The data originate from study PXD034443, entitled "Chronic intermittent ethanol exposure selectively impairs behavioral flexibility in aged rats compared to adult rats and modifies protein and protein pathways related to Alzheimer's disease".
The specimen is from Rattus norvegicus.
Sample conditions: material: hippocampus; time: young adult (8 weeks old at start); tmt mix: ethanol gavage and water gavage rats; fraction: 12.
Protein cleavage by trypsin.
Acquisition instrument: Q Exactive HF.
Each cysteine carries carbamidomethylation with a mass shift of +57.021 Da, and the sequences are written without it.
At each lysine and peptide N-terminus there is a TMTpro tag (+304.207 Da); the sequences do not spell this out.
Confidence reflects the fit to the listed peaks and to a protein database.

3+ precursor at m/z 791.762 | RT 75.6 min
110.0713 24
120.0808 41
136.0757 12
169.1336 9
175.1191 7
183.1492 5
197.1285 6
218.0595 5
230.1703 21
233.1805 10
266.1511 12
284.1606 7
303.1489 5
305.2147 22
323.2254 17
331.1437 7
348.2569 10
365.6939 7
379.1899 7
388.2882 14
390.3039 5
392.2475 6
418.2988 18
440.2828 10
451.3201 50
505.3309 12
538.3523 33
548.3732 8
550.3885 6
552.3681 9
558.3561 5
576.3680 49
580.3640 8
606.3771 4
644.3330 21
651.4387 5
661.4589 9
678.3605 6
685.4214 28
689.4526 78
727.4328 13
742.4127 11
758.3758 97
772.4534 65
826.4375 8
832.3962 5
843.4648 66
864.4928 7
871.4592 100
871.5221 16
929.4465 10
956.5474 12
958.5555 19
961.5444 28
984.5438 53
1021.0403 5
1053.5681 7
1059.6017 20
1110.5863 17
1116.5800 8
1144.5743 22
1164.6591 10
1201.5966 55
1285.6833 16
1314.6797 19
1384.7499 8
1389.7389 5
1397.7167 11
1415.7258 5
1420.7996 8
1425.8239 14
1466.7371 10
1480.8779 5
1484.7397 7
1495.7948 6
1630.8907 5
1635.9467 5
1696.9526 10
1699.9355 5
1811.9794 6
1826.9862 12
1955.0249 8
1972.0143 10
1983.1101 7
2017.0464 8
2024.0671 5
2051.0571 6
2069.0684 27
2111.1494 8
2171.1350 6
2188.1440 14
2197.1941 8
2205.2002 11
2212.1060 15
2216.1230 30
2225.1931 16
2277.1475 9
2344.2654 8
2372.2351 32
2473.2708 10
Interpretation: SHDNIICGITSVSFSK
Estimated confidence: 99%
Modifications: only the fixed ones
Theoretical neutral mass: 2372.2655 Da
Share of listed intensity explained: 49%
Bonds covered: 14 of 15
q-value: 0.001
Protein match: Guanine nucleotide-binding protein G(I)/G(S)/G(T) subunit beta-1 (Gnb1, P54311)
Protein positions: 265-280
Protein's organism: Rattus norvegicus
Neutral mass: 2372.264 Da
Termini: one end was not made by the enzyme
Order not fixed by the main ion series: H2-D3
Fragment matches: 110.0713 = immonium H | 120.0808 = immonium F | 218.0595 = internal CG | 305.2147 = cleaved tag | 331.1437 = internal ICG | 392.2475 = b1 | 451.3201 = y1 | 538.3523 = y2 | 644.3330 = b3 | 685.4214 = y3 | 758.3758 = b4 | 772.4534 = y4 | 843.4648 = a5 | 871.4592 = b5 | 871.5221 = y5 | 956.5474 = a6 | 958.5555 = y6 | 984.5438 = b6 | 1059.6017 = y7 | 1116.5800 = a7 | 1144.5743 = b7 | 1201.5966 = b8 | 1314.6797 = b9 | 1389.7389 = y10 | 1397.7167 = b10-H2O | 1415.7258 = b10 | 1484.7397 = b11-H2O